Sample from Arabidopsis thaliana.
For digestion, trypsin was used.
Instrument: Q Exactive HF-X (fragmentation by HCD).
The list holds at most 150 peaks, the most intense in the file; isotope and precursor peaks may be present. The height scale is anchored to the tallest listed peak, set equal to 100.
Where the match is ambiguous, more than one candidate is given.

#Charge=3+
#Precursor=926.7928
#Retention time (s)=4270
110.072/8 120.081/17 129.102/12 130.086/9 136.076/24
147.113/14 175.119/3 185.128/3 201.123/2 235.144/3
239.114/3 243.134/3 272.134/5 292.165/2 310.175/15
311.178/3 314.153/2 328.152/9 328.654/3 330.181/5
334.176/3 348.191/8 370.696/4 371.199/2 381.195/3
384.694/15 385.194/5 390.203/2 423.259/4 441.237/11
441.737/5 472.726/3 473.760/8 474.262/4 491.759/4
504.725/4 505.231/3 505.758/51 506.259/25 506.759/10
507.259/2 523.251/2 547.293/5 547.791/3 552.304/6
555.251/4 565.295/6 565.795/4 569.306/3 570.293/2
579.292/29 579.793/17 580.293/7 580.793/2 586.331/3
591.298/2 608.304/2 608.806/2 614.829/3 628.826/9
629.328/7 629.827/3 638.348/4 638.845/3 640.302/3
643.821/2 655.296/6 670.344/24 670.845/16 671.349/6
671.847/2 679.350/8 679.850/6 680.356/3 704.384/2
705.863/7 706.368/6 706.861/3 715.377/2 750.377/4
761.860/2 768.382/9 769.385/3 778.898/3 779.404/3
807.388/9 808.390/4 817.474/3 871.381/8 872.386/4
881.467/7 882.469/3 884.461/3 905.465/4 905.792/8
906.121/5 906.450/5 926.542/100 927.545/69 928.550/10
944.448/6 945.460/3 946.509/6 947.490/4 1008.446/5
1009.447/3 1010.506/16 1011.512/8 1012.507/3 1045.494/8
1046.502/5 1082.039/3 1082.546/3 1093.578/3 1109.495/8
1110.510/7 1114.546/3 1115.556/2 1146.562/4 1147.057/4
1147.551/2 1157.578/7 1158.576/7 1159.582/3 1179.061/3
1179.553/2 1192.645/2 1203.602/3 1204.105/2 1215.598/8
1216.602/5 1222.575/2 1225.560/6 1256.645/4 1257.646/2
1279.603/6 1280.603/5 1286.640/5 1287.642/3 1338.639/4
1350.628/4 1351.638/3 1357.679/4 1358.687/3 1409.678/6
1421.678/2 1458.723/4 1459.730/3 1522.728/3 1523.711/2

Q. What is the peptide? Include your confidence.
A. RDHM(+15.99)VLLEFVTAAGITHGM(+15.99)DELYK
Assignment confidence: almost certain, 99%

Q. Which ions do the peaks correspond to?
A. immonium H = 110.072; immonium F = 120.081; y1-H2O = 129.102; y1-NH3 = 130.086; immonium Y = 136.076; y1 = 147.113; VT internal = 201.123; TH internal = 239.114; LE internal = 243.134; b2 = 272.134; y2-H2O = 292.165; y2 = 310.175; y2 isotope = 311.178; b5++ = 328.152; b5++ isotope = 328.654; FVT-H2O internal = 330.181; FVT internal = 348.191; a3 = 381.195; b6++ = 384.694; b6++ isotope = 385.194; LEF internal = 390.203; y3 = 423.259; b7++ = 441.237; b7++ isotope = 441.737; y8-CH4SO++ = 472.726; y8++ = 504.725; y8++ isotope = 505.231; b8++ = 505.758; b8++ isotope = 506.259; b8++ 2nd isotope = 506.759; b8++ 3rd isotope = 507.259; y9-CH4SO++ = 523.251; y4 = 552.304; y9++ = 555.251; b9-H2O++ = 570.293; b9++ = 579.292; b9++ isotope = 579.793; b9++ 2nd isotope = 580.293; b9++ 3rd isotope = 580.793; b5-CH4SO = 591.298; y11-CH4SO++ = 608.304; y11-CH4SO++ isotope = 608.806; b10++ = 628.826; b10++ isotope = 629.328; b10++ 2nd isotope = 629.827; y11++ = 640.302; b5 = 655.296; b11-H2O++ = 670.344; b11-H2O++ isotope = 670.845; b11-H2O++ 2nd isotope = 671.349; b11-H2O++ 3rd isotope = 671.847; b11++ = 679.350; b11++ isotope = 679.850; b11++ 2nd isotope = 680.356; b6-CH4SO = 704.384; b12-H2O++ = 705.863; b12-H2O++ isotope = 706.368; y14++ = 761.860; b6 = 768.382; b6 isotope = 769.385; b14++ = 778.898; b14++ isotope = 779.404; y7-CH4SO = 807.388; y7-CH4SO isotope = 808.390; y7 = 871.381; y7 isotope = 872.386; b7 = 881.467; b7 isotope = 882.469; y8-CH4SO = 944.448; y8-CH4SO isotope = 945.460; b8-CH4SO = 946.509; y8 = 1008.446; y8 isotope = 1009.447; b8 = 1010.506; b8 isotope = 1011.512; b8 2nd isotope = 1012.507; y9-CH4SO = 1045.494; y9-CH4SO isotope = 1046.502; b9-CH4SO = 1093.578; y9 = 1109.495; b9 = 1157.578; y10-CH4SO = 1158.576; y10-CH4SO isotope = 1159.582; b10-CH4SO = 1192.645; y11-CH4SO = 1215.598; y11-CH4SO isotope = 1216.602; y10 = 1222.575; b10 = 1256.645; b10 isotope = 1257.646; y11 = 1279.603; y11 isotope = 1280.603; y12-CH4SO = 1286.640; y12-CH4SO isotope = 1287.642; y12 = 1350.628; y12 isotope = 1351.638; b11 = 1357.679; b11 isotope = 1358.687; y13 = 1421.678; y14-CH4SO = 1458.723; y14-CH4SO isotope = 1459.730; y14 = 1522.728

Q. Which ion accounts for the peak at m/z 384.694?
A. m/z 384.694 is b6++: the first 6 residues (RDHMVL), charge 2+.